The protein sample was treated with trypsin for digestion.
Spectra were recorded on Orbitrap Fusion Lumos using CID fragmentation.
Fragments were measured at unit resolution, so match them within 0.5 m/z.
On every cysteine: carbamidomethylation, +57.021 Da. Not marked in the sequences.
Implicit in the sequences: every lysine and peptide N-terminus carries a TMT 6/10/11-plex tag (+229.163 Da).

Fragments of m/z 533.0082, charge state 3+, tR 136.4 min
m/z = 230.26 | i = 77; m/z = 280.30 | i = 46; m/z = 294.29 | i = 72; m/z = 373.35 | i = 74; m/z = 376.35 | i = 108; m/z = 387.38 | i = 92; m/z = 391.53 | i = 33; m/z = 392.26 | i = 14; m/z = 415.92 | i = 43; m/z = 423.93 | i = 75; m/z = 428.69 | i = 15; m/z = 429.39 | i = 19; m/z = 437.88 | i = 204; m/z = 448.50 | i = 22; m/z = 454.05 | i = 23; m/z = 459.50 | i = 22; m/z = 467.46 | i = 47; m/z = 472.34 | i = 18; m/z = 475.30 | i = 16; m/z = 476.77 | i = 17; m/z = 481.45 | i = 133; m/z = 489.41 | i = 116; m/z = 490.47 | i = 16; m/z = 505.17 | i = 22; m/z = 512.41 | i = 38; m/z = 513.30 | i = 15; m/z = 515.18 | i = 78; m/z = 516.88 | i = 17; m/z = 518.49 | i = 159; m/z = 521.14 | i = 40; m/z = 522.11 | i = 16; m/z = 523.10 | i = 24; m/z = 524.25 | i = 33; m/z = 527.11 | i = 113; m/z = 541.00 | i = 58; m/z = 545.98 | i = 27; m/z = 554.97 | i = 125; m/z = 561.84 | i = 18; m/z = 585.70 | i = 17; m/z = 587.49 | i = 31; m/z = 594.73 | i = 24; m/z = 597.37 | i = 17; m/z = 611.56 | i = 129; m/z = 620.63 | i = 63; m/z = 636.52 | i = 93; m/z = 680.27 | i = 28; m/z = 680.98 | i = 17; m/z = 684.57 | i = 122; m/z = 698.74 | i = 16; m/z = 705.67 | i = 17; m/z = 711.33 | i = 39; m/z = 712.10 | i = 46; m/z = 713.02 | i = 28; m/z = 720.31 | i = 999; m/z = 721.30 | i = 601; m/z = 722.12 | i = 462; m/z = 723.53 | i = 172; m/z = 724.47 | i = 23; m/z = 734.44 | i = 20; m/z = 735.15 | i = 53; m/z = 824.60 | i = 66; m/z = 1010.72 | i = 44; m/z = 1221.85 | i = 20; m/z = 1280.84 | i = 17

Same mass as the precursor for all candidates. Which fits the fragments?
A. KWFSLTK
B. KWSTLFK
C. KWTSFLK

Candidate C: KWTSFLK. Counting the matched b and y ions gives 8 for A, 11 for B and 14 for C.

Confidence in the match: 99%
Assigned peaks:
y1	376.35
y2	489.41
y3	636.52
y4	723.53
y5	824.60
y6	1010.72
b1	587.49
b1++	294.29
b2++	387.38
b3++	437.88
b4++	481.45
b5++	554.97
b6	1221.85
b6++	611.56
b5-H2O++	545.98
precursor-H2O+++	527.11
y2 isotope	490.47
y4 isotope	724.47